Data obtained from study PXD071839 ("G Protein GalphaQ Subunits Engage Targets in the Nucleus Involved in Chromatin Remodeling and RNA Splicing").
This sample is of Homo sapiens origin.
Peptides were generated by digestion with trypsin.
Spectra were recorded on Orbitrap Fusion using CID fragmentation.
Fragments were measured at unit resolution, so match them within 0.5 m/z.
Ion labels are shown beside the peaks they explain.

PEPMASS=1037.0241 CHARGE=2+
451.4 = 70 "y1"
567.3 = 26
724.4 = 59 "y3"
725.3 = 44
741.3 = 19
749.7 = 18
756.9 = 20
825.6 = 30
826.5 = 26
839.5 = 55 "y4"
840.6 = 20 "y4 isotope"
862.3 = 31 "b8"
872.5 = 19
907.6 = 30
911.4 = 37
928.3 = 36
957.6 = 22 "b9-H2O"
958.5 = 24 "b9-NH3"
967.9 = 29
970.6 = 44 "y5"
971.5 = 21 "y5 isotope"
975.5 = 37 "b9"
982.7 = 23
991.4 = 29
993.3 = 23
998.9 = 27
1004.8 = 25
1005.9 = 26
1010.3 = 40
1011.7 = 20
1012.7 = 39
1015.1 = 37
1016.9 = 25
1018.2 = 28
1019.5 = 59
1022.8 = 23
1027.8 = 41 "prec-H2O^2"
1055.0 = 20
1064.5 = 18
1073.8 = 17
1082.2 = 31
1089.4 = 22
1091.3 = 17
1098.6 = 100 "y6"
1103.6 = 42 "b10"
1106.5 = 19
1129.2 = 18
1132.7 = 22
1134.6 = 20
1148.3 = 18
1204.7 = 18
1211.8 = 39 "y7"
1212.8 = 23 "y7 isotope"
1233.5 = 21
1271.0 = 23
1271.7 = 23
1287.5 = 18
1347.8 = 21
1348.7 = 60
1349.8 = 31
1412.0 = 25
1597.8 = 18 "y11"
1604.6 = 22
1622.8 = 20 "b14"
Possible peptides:
* NTFLGEAEIQMDSWK(+304.21) [99%]
Elemental formula: C86[13C]7H142N20[15N]2O29S
Calculated mass: 2072.0209 Da
Precursor mass error: +6.1 ppm
Explained intensity: 35%
Bonds covered: 7 of 14
Organism: Homo sapiens
Order not shown by the fragments: N1-L4, G5-E8, S13-W14